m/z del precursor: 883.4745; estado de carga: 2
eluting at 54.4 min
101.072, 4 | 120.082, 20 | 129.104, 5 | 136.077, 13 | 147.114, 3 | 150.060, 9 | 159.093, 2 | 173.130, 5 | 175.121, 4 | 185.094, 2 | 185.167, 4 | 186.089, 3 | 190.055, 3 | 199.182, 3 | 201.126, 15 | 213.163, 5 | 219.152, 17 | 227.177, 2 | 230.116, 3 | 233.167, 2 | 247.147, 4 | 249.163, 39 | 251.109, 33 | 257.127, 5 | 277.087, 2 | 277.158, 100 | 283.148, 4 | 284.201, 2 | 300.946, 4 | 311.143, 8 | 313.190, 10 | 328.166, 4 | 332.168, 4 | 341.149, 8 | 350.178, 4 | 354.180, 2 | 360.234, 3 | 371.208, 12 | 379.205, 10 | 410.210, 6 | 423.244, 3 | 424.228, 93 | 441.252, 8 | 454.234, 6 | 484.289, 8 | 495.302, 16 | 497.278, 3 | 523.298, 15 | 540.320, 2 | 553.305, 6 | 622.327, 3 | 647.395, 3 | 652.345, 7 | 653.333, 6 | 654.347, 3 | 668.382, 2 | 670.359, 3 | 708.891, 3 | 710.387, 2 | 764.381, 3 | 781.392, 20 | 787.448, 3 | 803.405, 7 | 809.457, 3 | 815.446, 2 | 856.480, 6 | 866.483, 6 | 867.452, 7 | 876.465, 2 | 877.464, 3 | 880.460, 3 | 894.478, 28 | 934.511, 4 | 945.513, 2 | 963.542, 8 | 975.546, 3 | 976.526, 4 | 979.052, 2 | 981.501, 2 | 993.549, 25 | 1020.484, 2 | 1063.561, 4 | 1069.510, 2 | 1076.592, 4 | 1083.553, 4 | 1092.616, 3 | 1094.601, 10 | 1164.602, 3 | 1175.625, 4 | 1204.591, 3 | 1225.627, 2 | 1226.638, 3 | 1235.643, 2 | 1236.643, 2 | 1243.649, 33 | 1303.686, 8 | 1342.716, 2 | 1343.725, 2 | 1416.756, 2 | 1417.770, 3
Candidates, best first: {"IYFVPSKQPDQIVTM": "high, 99%"}
Elemental formula: C82H128N18O23S
Theoretical neutral mass: 1764.9120 Da
Share of listed intensity explained: 66%
Observed mass: 1764.934 Da
Termini: one end was not made by the enzyme
Stretches of unproven order: I1-Y2, P5-Q8, P9-D10
Annotated peaks: b2 at 277.158, b3 at 424.228, a2 at 249.163, y2 at 251.109, y11 at 1243.649, imm. F at 120.082, int(FV-CO) at 219.152, a4 at 495.302, b4 at 523.298, int(VT) at 201.126, imm. Y at 136.077, int(PSK) at 313.190, y1 at 150.060, int(QPD) at 341.149, int(YF) at 311.143, int(PSKQ) at 441.252, b8 at 963.542, b11 at 1303.686, b11 2+ at 652.345, y7 at 803.405, int(YFV) at 410.210, int(PDQIV) at 553.305, int(PDQI) at 454.234, int(PSKQPD) at 653.333, int(VT-CO) at 173.130, int(IV) at 213.163, int(FV) at 247.147, y3 at 350.178, int(IV-CO) at 185.167, int(YF-CO) at 283.148, b10 at 1175.625, y3-H2O at 332.168, imm. Q at 101.072, y11 2+ at 622.327, b12 2+ at 708.891, y12 iso1 at 1343.725, int(PS) at 185.094, y12 at 1342.716

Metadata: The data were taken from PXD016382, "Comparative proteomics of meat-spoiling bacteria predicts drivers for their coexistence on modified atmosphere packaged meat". Proteins were proteolysed with trypsin. Acquired on Q Exactive HF-X with HCD.